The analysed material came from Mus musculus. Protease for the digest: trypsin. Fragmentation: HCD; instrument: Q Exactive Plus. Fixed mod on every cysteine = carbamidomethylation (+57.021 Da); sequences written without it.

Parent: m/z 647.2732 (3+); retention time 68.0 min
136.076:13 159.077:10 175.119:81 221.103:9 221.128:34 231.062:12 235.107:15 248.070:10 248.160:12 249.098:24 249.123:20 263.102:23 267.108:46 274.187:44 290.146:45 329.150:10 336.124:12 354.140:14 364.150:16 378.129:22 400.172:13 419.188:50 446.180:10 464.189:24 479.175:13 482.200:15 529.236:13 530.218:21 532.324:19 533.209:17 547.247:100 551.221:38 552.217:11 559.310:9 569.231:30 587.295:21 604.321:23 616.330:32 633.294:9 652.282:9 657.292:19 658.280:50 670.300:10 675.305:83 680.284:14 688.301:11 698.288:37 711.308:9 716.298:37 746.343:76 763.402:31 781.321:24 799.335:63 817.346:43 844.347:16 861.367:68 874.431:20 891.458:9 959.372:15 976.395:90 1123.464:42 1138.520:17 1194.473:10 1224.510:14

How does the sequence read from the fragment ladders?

The neutral mass calculated from the precursor m/z 647.2732 and charge 3+ is 1938.798 Da.

For the y series, read from the C-terminus and start from water plus a proton (19.018):
y1 175.119: +156.101 = R
y2 290.146: +115.027 = D
y3 419.188: +129.042 = E
y4 547.247: +128.059 = Q
y5 675.305: +128.058 = Q
y6 746.343: +71.038 = A
y7 861.367: +115.024 = D
y8 976.395: +115.028 = D
y9 1123.464: +147.069 = F
y10 1224.510: +101.046 = T
Last y ion to MH+: 715.30 = an unread stretch

b ions read from the N-terminal end; the starting point is a proton (1.007):
b2 267.108: +266.101 = tentatively E + H, order unknown
b3 354.140: +87.032 = S
b4 482.200: +128.060 = Q
b5 569.231: +87.031 = S
b6 716.298: +147.067 = F
b7 817.346: +101.048 = T
b? 1194.473: +377.127 = an unread stretch

Reading, N- to C-terminus: {266.101}SQSFTFDDAQQEDR (unresolved stretches are given as masses).

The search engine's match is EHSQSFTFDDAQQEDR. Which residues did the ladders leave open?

266.101: EH, 266.102 by calculation
Peptide mass: 1938.798 Da (calculated).

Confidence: 99%
Fragment matches: 547.247 is y4 | 976.395 is y8 | 675.305 is y5 | 175.119 is y1 | 746.343 is y6 | 861.367 is y7 | 799.335 is b7-H2O | 419.188 is y3 | 658.280 is y5-NH3 | 267.108 is b2 | 290.146 is y2 | 817.346 is b7 | 1123.464 is y9 | 551.221 is b5-H2O | 716.298 is b6 | 698.288 is b6-H2O | 221.128 is internal FT-CO | 569.231 is b5 | 249.098 is b2-H2O | 464.189 is b4-H2O | 263.102 is internal FD | 378.129 is internal FDD | 530.218 is y4-NH3 | 249.123 is internal FT | 657.292 is y5-H2O | 364.150 is internal TFD | 844.347 is y7-NH3 | 959.372 is y8-NH3 | 235.107 is internal SF | 482.200 is b4 | 354.140 is b3 | 1224.510 is y10 | 529.236 is y4-H2O | 479.175 is internal TFDD | 400.172 is b7-H2O++ | 231.062 is internal DD | 688.301 is a6 | 329.150 is y5-H2O++ | 1194.473 is b10